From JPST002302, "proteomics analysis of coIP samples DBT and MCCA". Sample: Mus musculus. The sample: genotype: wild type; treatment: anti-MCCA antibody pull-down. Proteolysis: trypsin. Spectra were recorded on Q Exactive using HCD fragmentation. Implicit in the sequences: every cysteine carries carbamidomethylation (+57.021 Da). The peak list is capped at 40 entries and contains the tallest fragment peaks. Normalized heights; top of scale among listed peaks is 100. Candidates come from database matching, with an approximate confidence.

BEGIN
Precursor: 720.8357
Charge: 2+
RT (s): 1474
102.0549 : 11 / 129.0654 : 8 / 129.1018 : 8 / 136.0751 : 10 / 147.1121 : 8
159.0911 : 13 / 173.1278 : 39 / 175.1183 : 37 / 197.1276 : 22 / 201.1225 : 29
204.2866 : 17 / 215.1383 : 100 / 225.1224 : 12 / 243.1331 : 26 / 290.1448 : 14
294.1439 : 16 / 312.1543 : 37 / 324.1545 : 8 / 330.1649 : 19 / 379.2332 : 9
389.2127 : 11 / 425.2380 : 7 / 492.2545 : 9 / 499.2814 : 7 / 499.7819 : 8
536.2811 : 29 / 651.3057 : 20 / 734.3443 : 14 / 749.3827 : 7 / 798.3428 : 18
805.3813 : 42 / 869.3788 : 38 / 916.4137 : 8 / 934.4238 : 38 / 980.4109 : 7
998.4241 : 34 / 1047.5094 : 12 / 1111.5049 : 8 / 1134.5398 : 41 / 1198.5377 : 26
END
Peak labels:
* 102.05 = a1
* 173.13 = internal-IS-CO
* 175.12 = y1
* 201.12 = internal-IS
* 215.14 = a2
* 225.12 = b2-H2O
* 243.13 = b2
* 290.14 = y2
* 312.15 = b3-H2O
* 330.16 = b3
* 389.21 = y3
* 425.24 = b4-H2O
* 536.28 = y4
* 651.31 = y5
* 734.34 = y6-CH4SO
* 798.34 = y6
* 805.38 = y7-CH4SO
* 869.38 = y7
* 934.42 = y8-CH4SO
* 980.41 = y8-H2O
* 998.42 = y8
* 1047.51 = y9-CH4SO
* 1111.50 = y9
* 1134.54 = y10-CH4SO
* 1198.54 = y10
Assignment: EISLEAM[Oxidation]DFVDR (confidence 0.99)
Modifications: oxidation on M7
Formula: C61H97N15O23S
Intensity explained: 81%
Neutral mass: 1439.657 Da
Order not fixed by the main ion series: E1-I2